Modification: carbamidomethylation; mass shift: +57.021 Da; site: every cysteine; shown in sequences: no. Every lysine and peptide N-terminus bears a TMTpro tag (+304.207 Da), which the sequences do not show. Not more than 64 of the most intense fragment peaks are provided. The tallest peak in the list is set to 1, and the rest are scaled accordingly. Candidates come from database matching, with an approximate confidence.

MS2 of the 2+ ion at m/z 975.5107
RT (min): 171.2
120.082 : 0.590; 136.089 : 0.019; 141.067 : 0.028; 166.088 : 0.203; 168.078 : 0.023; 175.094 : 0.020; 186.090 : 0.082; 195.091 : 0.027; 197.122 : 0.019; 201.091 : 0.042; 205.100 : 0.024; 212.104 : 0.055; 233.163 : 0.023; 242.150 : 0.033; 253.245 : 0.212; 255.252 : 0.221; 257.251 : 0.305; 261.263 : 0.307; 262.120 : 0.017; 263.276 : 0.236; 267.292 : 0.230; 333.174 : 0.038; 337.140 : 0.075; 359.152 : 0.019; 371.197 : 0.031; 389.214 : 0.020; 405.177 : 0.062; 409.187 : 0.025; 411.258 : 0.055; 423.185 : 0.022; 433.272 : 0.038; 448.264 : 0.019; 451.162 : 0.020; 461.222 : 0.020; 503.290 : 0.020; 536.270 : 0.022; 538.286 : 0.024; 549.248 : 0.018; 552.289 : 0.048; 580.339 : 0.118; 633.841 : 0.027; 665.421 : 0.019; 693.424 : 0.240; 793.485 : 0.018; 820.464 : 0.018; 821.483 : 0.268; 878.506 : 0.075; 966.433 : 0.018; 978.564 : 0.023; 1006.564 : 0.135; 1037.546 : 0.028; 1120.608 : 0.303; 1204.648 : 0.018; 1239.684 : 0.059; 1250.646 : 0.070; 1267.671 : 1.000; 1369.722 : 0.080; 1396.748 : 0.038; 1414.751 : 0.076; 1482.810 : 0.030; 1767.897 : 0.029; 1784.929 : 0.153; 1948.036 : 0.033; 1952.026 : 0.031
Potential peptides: {"QFLQGQNFFLQEF": 0.99}
Modified residues: only the fixed ones
Calculated monoisotopic mass: 1949.0008 Da
Precursor mass error: +3.1 ppm
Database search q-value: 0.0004
Measured neutral mass: 1949.007 Da
Cleavage: one end was not made by the enzyme
Stretches of unproven order: Q11-E12
Interpreted peaks:
120.082 : 0.590 Imm-F; 136.089 : 0.019 unassigned; 141.067 : 0.028 unassigned; 166.088 : 0.203 y1; 168.078 : 0.023 unassigned; 175.094 : 0.020 unassigned; 186.090 : 0.082 unassigned; 195.091 : 0.027 unassigned; 197.122 : 0.019 unassigned; 201.091 : 0.042 unassigned; 205.100 : 0.024 unassigned; 212.104 : 0.055 unassigned; 233.163 : 0.023 unassigned; 242.150 : 0.033 LQ internal; 253.245 : 0.212 unassigned; 255.252 : 0.221 unassigned; 257.251 : 0.305 unassigned; 261.263 : 0.307 unassigned; 262.120 : 0.017 NF internal; 263.276 : 0.236 unassigned; 267.292 : 0.230 unassigned; 333.174 : 0.038 unassigned; 337.140 : 0.075 unassigned; 359.152 : 0.019 unassigned; 371.197 : 0.031 unassigned; 389.214 : 0.020 unassigned; 405.177 : 0.062 y3-H2O; 409.187 : 0.025 NFF internal; 411.258 : 0.055 unassigned; 423.185 : 0.022 y3; 433.272 : 0.038 b1; 448.264 : 0.019 unassigned; 451.162 : 0.020 unassigned; 461.222 : 0.020 unassigned; 503.290 : 0.020 unassigned; 536.270 : 0.022 y4; 538.286 : 0.024 unassigned; 549.248 : 0.018 unassigned; 552.289 : 0.048 unassigned; 580.339 : 0.118 b2; 633.841 : 0.027 unassigned; 665.421 : 0.019 a3; 693.424 : 0.240 b3; 793.485 : 0.018 a4; 820.464 : 0.018 unassigned; 821.483 : 0.268 b4; 878.506 : 0.075 b5; 966.433 : 0.018 unassigned; 978.564 : 0.023 a6; 1006.564 : 0.135 b6; 1037.546 : 0.028 unassigned; 1120.608 : 0.303 b7; 1204.648 : 0.018 unassigned; 1239.684 : 0.059 a8; 1250.646 : 0.070 b8-NH3; 1267.671 : 1.000 b8; 1369.722 : 0.080 unassigned; 1396.748 : 0.038 b9-H2O; 1414.751 : 0.076 b9; 1482.810 : 0.030 unassigned; 1767.897 : 0.029 b12-NH3; 1784.929 : 0.153 b12; 1948.036 : 0.033 unassigned; 1952.026 : 0.031 unassigned

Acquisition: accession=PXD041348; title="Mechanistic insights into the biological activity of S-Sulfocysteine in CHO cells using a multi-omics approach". Derived from Cricetulus griseus. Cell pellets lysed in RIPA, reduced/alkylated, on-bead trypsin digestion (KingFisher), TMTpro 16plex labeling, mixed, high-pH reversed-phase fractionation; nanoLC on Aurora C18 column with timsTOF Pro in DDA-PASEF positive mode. Experimental condition: run type: fraction series; strain: CHO-K1 GS; material: cells; extract: tryptic peptides, high pH reversed-phase fraction; fraction: fraction 4. The protease here was trypsin. Instrument = timsTOF Pro.